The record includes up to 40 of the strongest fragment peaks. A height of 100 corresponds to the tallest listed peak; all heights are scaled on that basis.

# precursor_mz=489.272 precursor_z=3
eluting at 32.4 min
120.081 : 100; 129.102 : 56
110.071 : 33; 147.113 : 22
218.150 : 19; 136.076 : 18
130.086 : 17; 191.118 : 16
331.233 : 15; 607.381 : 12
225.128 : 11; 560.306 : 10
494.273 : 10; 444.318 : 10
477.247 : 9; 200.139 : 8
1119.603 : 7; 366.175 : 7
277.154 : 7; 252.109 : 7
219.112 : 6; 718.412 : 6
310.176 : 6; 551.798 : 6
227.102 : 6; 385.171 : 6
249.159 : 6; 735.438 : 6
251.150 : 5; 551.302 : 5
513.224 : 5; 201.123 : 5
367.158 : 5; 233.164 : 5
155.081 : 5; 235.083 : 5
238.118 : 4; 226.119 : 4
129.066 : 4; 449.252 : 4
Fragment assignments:
- 147.113: y1 +K
- 218.150: y2 +A
- 331.233: y3 +L
- 444.318: y4 +L
- 607.381: y5 +Y
- 735.438: y6 +Q
- 1119.603: y10
- 560.306: y10²⁺
- 219.112: b2 +FA
- 129.102: y1-H2O
- 130.086: y1-NH3
- 200.139: y2-H2O
- 201.123: y2-NH3
- 718.412: y6-NH3
- 551.302: y10-H2O²⁺
- 191.118: a2
- 155.081: int(PG)
- 249.159: int(YL-CO)
- 277.154: int(YL)
- 385.171: int(PGTE)
- 120.081: immonium F
- 136.076: immonium Y
Call: FAKPGTEQYLLAK (0.99)
Modifications: none
Chemical formula: C69H108N16O19
Intensity explained: 73%
Backbone bonds with an ion: 8 of 12
Species: Homo sapiens
Stretches of unproven order: F1-A2, P4-E7

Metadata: Organism: Homo sapiens. Fragmentation | HCD.